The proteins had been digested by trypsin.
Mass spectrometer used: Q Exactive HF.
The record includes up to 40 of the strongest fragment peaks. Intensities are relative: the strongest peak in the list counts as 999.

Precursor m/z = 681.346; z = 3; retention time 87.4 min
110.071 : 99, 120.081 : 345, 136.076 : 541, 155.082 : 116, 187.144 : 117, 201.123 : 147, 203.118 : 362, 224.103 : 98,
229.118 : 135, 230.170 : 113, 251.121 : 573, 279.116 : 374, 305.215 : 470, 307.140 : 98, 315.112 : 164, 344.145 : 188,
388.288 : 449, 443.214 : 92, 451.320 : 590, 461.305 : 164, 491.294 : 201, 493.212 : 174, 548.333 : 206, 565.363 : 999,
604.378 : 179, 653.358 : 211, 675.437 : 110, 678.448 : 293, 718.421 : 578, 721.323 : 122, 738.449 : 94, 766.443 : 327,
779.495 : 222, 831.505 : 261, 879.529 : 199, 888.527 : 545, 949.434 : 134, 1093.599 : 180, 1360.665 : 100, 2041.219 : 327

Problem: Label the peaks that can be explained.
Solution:
y1 +K(tmtpro): 451.320
y2 +N: 565.363
y3 +L: 678.448
y4 +T: 779.495
y7 +PGC(cam): 1093.599
b2 +FM: 279.116
b4 +VD: 493.212
b6 +ID: 721.323
b8 +LD: 949.434
y2-17: 548.333
a2: 251.121
internal-PGC(cam): 315.112
internal-DID: 344.145
internal-VDID: 443.214
immonium F: 120.081
tag ion: 305.215

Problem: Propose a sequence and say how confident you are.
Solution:
  FMVDIDLDPGC(cam)TLNK(tmtpro) 99%

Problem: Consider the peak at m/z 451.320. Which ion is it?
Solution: For m/z 451.320, the assignment is y1: the last residue (K), charge 1+.

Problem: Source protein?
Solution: Threonine--tRNA ligase 1, cytoplasmic (Tars1, Q5XHY5), residues 618 to 632 (other genes whose proteins hold it: 1).